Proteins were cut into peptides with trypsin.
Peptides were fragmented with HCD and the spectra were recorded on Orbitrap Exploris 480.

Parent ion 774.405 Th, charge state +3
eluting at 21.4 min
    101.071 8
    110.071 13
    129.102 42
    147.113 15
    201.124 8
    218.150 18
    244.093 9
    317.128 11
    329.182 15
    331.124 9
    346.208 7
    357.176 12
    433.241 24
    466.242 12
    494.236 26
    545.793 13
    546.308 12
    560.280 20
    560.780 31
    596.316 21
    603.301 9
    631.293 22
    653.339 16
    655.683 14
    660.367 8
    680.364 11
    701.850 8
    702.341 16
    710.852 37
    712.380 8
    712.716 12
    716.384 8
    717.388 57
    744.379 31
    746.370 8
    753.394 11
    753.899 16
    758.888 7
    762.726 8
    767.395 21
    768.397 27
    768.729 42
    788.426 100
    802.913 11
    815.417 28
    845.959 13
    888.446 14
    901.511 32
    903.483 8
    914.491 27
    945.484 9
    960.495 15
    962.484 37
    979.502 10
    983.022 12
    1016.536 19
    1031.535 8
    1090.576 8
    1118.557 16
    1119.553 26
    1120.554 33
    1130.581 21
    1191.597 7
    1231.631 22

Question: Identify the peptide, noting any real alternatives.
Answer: GEGIHHIAFKTNDIAGNISQAK, probability 0.99

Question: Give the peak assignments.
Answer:
- y8, 788.43
- y7, 717.39
- parent-NH3 3+, 768.73
- y1-H2O, 129.10
- b13 2+, 710.85
- b9, 962.48
- y9, 901.51
- b7, 744.38
- b8, 815.42
- parent-H2O 3+, 768.40
- y17 2+, 914.49
- b5, 494.24
- y4, 433.24
- y12, 1231.63
- b6, 631.29
- y11, 1130.58
- b14 2+, 767.40
- b11 2+, 596.32
- y10, 1016.54
- y2, 218.15
- b13-NH3 2+, 702.34
- b12 2+, 653.34
- y14 2+, 753.90
- y1, 147.11
- y3-NH3, 329.18
- b17 2+, 888.45
- imm H, 110.07
- b10 2+, 545.79
- y16 2+, 845.96
- y20 3+ iso1, 712.72
- b4, 357.18
- y18 2+, 983.02
- a5, 466.24
- y13 2+, 680.36
- b15 2+, 802.91
- b19-H2O 2+, 979.50
- b3, 244.09
- a6, 603.30
- int. TND, 331.12
- b10, 1090.58
- y20 3+, 712.38
- imm Q, 101.07
- y2-NH3, 201.12
- y6, 660.37
- b13-H2O 2+, 701.85
- a7, 716.38
- b14-NH3 2+, 758.89
- y3, 346.21